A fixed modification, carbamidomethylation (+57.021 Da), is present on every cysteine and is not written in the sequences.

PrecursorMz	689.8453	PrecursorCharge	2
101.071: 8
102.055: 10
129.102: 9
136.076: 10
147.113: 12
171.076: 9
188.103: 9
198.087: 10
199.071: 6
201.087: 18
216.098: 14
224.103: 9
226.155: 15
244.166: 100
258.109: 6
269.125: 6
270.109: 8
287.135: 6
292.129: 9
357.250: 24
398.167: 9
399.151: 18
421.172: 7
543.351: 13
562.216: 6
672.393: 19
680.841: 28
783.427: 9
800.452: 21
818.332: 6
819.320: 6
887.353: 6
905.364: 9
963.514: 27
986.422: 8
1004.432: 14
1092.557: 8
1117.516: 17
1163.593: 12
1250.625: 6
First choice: QSAEYQESVLPK
Match confidence: secure, 99%
Elemental formula: C60H95N15O22
Calculated mass: 1377.6776 Da
Precursor error: -1.1 ppm
Share of listed intensity explained: 94%
Bonds covered: 10 of 11
Measured neutral mass: 1377.676 Da
Order not fixed by the main ion series: S8-V9
Peaks accounted for:
* 101.07 = a1
* 102.06 = immonium E
* 129.10 = y1-H2O
* 136.08 = immonium Y
* 147.11 = y1
* 188.10 = a2
* 198.09 = b2-H2O
* 199.07 = b2-NH3
* 201.09 = int. AE
* 216.10 = b2
* 226.16 = y2-H2O
* 244.17 = y2
* 258.11 = int. QE
* 269.13 = b3-H2O
* 270.11 = b3-NH3
* 287.14 = b3
* 292.13 = int. YQ
* 357.25 = y3
* 398.17 = b4-H2O
* 399.15 = b4-NH3
* 421.17 = int. EYQ
* 543.35 = y5
* 562.22 = b5-NH3
* 672.39 = y6
* 680.84 = precursor-H2O^2+
* 783.43 = y7-NH3
* 800.45 = y7
* 818.33 = b7-H2O
* 819.32 = b7-NH3
* 905.36 = b8-H2O
* 963.51 = y8
* 1004.43 = b9-H2O
* 1092.56 = y9
* 1117.52 = b10-H2O
* 1163.59 = y10
* 1250.63 = y11

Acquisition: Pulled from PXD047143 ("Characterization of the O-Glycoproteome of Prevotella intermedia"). The sample is from Prevotella intermedia ATCC 25611 = DSM 20706. The sample: strain: ATCC 25611. Enzyme: trypsin. The peptide ions were fragmented by HCD; the mass spectrometer was Orbitrap Fusion Lumos.